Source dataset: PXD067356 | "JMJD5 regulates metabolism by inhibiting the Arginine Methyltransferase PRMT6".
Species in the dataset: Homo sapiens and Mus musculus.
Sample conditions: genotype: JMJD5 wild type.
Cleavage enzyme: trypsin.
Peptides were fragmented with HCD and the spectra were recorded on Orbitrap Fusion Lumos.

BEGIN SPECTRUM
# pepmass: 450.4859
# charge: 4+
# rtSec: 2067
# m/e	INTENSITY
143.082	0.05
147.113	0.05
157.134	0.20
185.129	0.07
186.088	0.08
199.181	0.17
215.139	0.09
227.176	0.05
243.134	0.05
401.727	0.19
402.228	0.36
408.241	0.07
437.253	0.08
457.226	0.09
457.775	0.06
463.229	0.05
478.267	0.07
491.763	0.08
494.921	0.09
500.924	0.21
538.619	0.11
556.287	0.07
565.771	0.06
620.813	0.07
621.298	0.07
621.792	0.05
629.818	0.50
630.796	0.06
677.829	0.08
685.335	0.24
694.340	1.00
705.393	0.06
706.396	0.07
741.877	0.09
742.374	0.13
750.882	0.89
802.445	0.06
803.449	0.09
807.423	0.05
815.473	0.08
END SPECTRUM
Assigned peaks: y1+ 147.113 | y7++ 491.763 | y8++ 556.287 | y9++ 629.818 | y11++ 750.882 | y11+++ 500.924 | y12++ 807.423 | y12+++ 538.619 | b2+ 186.088 | y9-H2O++ 620.813 | y11-H2O++ 741.877 | y11-NH3++ 742.374 | int. AL-CO 157.134 | int. AL 185.129 | int. LL-CO 199.181 | int. LE-CO 215.139 | int. LL 227.176 | int. LE 243.134
Top candidate: [Carbamyl]-AALLEFEERERQHK
Match confidence: more likely than not, 80%
Observed mass: 1797.914 Da